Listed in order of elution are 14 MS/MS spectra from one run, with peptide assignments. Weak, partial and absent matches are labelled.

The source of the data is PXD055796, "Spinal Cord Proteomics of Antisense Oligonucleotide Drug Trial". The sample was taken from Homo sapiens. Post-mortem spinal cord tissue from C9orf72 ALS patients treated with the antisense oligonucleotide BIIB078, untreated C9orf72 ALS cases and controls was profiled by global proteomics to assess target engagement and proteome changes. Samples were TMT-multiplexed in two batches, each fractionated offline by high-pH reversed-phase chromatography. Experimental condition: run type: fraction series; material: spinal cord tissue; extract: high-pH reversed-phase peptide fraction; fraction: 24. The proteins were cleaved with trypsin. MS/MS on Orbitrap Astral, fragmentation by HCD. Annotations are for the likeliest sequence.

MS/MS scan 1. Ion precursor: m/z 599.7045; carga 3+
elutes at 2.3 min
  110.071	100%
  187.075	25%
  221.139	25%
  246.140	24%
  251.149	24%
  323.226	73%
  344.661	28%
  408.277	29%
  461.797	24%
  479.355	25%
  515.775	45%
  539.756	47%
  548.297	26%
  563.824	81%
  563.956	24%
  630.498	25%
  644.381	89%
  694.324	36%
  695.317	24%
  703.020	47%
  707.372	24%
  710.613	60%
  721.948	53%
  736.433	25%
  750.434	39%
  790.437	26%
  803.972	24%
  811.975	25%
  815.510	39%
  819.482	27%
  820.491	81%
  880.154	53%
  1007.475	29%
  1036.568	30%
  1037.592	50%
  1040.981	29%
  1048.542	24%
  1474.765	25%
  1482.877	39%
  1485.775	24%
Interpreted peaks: no ion series assigned
First choice: unidentified

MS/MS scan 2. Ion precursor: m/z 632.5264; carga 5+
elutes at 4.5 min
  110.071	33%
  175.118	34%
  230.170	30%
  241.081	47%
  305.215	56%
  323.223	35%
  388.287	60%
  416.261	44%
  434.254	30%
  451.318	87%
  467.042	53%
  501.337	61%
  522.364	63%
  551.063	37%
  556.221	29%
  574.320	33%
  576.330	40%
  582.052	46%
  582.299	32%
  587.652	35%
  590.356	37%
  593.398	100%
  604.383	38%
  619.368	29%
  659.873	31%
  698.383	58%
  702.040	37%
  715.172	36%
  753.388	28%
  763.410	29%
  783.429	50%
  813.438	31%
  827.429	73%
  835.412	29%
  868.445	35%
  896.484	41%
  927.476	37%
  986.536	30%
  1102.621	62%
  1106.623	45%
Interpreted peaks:
y1	451.32
y2	522.36
y3	593.40
y11^2	753.39
b1	434.25
b3	576.33
b7^2	698.38
b9^2	827.43
int(PEAEE)	556.22
tag ion	305.22
First choice: [+304.2071]-EAAEEK[+304.2071]EEEPEAEEEEVAAK[+304.2071] [strong]
Mods: a TMTpro tag on the N-terminus, a TMTpro tag on K6 and a TMTpro tag on K20
Backbone bonds with an ion: 7 of 19
Taxon: Homo sapiens

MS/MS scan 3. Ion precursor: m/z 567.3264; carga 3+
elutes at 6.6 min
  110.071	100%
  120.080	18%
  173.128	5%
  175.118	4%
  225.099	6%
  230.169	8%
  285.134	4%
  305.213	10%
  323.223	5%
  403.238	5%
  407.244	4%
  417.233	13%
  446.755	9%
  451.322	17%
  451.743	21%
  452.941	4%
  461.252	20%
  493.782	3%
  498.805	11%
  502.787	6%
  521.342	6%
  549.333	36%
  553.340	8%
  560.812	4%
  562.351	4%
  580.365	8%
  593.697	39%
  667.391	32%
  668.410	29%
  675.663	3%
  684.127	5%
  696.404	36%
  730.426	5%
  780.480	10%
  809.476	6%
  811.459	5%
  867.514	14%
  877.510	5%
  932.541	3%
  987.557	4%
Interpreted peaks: no ion series assigned
First choice: no reliable match

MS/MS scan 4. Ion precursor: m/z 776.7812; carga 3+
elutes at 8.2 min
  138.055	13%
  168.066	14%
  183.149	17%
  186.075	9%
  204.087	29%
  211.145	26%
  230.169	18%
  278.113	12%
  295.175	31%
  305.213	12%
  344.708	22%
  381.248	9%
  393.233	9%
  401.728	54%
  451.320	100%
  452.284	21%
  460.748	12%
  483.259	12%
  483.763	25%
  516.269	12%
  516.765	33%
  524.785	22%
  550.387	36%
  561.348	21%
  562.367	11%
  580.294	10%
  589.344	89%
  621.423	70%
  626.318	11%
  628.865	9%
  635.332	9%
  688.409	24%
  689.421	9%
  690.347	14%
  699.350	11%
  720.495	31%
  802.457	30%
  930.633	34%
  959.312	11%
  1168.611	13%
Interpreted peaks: no ion series assigned
First choice: no reliable match

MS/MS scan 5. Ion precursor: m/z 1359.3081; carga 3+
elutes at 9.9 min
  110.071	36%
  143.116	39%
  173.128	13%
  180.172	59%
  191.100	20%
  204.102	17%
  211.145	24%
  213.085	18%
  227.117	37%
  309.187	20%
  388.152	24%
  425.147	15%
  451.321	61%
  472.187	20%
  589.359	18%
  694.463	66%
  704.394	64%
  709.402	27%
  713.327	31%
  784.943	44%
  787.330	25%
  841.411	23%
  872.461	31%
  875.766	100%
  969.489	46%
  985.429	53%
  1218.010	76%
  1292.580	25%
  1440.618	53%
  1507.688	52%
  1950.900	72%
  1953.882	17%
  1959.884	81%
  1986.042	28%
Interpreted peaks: no ion series assigned
First choice: none found

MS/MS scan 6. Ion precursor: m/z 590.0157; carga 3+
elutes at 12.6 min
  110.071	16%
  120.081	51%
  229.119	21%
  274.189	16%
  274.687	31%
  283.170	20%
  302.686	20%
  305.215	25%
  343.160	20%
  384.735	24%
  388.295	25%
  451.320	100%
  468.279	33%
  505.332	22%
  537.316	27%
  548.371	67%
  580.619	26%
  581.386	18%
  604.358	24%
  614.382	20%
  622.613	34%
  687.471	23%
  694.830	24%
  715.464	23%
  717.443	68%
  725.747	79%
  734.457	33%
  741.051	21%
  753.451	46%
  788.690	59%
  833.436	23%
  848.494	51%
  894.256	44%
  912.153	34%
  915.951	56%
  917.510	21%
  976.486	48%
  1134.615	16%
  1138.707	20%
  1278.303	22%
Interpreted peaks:
y1	451.32
y2	548.37
y2^2	274.69
b3	604.36
b4	717.44
b5	848.49
tag ion	305.22
First choice: [+304.2071]-AVELMC[+57.0215]LVPK[+304.2071] [moderate]

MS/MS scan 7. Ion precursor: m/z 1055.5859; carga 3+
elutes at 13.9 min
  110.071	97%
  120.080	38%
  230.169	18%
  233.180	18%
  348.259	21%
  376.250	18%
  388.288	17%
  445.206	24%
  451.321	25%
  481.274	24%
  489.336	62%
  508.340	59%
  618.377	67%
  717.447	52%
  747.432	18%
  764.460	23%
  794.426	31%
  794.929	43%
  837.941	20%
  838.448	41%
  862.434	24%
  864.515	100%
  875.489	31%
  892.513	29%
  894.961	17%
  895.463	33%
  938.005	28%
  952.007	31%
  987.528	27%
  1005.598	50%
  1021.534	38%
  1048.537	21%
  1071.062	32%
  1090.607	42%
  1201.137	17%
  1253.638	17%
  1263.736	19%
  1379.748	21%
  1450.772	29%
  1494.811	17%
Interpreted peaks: no ion series assigned
First choice: not identified

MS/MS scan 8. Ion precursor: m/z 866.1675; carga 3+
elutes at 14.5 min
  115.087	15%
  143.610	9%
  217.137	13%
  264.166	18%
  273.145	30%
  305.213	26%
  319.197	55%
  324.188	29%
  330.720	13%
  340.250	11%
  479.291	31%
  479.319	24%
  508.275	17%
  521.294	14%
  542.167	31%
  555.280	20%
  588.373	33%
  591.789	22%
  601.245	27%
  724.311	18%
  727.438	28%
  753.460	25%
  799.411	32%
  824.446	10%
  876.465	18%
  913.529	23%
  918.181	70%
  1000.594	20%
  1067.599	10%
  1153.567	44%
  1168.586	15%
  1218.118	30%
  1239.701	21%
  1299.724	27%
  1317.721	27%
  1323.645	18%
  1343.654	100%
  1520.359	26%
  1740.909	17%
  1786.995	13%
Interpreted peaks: no ion series assigned
First choice: unidentified

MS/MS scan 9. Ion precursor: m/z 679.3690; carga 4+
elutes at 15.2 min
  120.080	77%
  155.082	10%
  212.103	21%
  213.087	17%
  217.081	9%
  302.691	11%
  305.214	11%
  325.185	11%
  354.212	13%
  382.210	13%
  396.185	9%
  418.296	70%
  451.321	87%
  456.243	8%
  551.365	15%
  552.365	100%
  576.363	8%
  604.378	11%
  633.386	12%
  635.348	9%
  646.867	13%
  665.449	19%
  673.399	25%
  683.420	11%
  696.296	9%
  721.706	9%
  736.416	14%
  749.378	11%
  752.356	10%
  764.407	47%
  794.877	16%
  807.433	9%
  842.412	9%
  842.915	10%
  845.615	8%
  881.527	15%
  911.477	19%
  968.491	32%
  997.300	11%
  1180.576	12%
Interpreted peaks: no ion series assigned
First choice: unidentified

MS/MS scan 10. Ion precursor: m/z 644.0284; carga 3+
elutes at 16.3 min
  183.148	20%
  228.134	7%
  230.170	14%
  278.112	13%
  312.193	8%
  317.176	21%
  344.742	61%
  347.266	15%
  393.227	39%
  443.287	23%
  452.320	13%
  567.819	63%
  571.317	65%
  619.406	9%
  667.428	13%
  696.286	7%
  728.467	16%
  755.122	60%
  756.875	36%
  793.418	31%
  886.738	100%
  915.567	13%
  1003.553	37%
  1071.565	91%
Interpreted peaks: no ion series assigned
First choice: no reliable match

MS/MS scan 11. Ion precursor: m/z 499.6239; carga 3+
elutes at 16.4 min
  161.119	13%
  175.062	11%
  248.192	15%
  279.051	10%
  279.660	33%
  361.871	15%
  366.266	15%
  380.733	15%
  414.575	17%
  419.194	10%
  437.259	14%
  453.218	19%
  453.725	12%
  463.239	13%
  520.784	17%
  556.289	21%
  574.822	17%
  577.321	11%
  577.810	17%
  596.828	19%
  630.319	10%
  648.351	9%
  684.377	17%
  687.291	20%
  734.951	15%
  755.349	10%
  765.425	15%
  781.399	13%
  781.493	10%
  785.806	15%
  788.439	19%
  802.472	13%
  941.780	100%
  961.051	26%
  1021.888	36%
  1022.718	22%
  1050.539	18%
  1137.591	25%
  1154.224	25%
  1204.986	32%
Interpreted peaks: no ion series assigned
First choice: no peptide assigned

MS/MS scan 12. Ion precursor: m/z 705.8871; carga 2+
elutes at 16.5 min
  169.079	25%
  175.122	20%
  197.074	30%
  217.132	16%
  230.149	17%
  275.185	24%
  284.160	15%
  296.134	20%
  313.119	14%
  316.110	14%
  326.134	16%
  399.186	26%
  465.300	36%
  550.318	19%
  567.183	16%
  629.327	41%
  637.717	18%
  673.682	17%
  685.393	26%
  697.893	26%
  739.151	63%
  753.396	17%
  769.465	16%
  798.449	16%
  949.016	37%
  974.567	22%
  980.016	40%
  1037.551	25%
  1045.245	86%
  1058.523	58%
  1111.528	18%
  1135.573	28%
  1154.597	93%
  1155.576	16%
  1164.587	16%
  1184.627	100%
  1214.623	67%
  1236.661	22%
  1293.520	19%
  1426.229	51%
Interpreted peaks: no ion series assigned
First choice: unknown

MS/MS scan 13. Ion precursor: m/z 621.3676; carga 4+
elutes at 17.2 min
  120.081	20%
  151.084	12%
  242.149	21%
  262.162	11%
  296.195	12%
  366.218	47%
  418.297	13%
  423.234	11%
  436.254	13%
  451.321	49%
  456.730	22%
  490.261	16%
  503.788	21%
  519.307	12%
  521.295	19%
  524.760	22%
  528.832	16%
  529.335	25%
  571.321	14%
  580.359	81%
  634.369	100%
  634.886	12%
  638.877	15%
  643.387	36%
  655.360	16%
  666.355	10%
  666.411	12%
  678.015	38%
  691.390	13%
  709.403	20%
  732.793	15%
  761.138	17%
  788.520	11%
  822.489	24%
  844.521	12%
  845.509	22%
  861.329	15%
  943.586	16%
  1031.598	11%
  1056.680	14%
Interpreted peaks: no ion series assigned
First choice: no confident match

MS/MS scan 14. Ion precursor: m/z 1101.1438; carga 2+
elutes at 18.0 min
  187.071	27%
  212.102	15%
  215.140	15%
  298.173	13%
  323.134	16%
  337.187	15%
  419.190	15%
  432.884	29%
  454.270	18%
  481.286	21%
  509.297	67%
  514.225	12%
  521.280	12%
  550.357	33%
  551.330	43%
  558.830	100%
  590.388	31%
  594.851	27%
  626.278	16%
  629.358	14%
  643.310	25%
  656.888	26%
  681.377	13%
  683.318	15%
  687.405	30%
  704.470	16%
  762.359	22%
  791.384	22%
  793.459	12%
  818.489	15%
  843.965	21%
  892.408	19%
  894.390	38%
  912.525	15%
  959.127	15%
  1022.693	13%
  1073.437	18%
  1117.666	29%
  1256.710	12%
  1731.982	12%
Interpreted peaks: no ion series assigned
First choice: not identified